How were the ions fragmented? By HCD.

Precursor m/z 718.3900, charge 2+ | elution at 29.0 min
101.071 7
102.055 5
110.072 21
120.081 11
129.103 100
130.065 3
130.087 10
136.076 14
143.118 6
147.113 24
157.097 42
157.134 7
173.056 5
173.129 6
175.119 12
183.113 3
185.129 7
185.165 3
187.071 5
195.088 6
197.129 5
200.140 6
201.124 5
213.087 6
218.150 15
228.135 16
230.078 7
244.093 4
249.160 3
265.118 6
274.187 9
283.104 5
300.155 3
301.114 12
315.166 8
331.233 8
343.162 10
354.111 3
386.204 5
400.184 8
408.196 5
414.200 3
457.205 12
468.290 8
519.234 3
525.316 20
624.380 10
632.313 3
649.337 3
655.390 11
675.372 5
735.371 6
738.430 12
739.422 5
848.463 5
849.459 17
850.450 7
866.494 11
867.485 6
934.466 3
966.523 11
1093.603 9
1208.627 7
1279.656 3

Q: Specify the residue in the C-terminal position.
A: It is lysine (K).

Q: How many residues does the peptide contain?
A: Length: 14 residues.

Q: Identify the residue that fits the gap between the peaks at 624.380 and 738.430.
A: With a residue mass of 114.043, asparagine (N) matches the gap of 114.050.

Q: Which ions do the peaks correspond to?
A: 129.103: a1+ | 157.097: b1+ | 147.113: y1+ | 110.072: imm H | 525.316: y5+ | 849.459: y8-NH3+ | 228.135: b2+ | 218.150: y2+ | 738.430: y7+ | 457.205: b5+ | 301.114: int. ADGG | 866.494: y8+ | 624.380: y6+ | 130.087: y1-NH3+ | 343.162: b3+ | 1093.603: y11+ | 315.166: a3+ | 400.184: b4+ | 468.290: y4+ | 331.233: y3+ | 230.078: int. DGG | 157.134: int. IA-CO | 1208.627: y12+ | 101.071: imm Q | 185.129: int. IA | 200.140: a2+ | 195.088: int. GH | 187.071: int. AD | 173.056: int. DG | 408.196: int. NVGH | 201.124: y2-NH3+ | 244.093: int. ADG | 1279.656: y13+

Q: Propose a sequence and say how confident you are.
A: (carb)-IADGGIQNVGHIAK
Confidence in the match: secure, 99%

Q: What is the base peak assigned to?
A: m/z 129.103 is assigned as a1+, that is, the first residue (I), charge 1+, minus CO.